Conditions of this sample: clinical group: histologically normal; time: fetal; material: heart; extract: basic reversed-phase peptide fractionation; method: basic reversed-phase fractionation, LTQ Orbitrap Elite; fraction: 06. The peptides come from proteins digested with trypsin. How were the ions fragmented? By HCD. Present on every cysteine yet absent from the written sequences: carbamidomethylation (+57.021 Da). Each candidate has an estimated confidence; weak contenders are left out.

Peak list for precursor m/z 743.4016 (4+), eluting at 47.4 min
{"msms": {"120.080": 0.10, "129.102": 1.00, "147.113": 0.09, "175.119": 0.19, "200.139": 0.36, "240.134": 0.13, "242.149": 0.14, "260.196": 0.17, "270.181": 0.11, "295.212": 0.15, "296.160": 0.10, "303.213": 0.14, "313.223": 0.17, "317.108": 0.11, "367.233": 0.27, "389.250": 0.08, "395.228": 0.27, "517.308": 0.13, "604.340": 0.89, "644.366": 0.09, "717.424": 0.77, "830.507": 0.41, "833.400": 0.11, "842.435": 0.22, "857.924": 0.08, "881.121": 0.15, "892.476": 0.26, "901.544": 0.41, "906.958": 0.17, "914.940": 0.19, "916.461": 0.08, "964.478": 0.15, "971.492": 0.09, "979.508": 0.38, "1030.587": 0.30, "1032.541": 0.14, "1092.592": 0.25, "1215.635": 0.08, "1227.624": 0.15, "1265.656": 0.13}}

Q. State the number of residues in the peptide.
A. 26 residues in total.

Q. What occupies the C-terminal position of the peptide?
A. R = arginine.

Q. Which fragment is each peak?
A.
175.12: y1 +R
389.25: y3 +LT
517.31: y4 +Q
604.34: y5 +S
717.42: y6 +I
830.51: y7 +L
901.54: y8 +A
1030.59: y9 +E
644.37: y11²⁺ +EK
1265.66: y22²⁺
200.14: b2 +AK
313.22: b3 +L
842.44: b8
906.96: b16²⁺
295.21: b3-H2O
242.15: internal-LQ

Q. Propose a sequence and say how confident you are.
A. AKLQTENGELSRQLDEKEALISQLTR
Estimated probability: 99%
Competing matches: -

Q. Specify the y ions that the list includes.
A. y1, y3, y4, y5, y6, y7, y8, y9, y11 and y22.